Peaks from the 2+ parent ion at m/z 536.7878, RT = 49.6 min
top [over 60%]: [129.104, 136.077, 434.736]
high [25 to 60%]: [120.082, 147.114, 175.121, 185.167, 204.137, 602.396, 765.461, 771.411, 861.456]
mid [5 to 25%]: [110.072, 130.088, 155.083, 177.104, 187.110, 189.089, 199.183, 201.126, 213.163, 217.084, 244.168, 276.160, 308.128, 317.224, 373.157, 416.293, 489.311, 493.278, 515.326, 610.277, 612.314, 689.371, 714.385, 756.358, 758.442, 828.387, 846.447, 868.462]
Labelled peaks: y1 at 147.114; y2 at 204.137; y3 at 317.224; y4 at 416.293; y5 at 602.396; y6 at 765.461; y8^2 at 493.278; b3 at 308.128; y1-H2O at 129.104; y1-NH3 at 130.088; y2-NH3 at 187.110; internal-YYK[Carboxymethyl]V at 612.314; Imm-Y at 136.077
Match: SGYYK[Carboxymethyl]VLGK
Match confidence: 75%
Other contenders: something unlisted (prob. 25%)
Neutral mass: 1071.561 Da

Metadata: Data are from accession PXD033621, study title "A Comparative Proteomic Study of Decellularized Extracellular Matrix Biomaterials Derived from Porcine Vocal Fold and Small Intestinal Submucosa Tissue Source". Sample from Sus scrofa. Recorded for this sample: material: small intestinal submucosa; treatment: decellularized (commercial). The enzyme used for digestion was trypsin. Acquired on Orbitrap Fusion.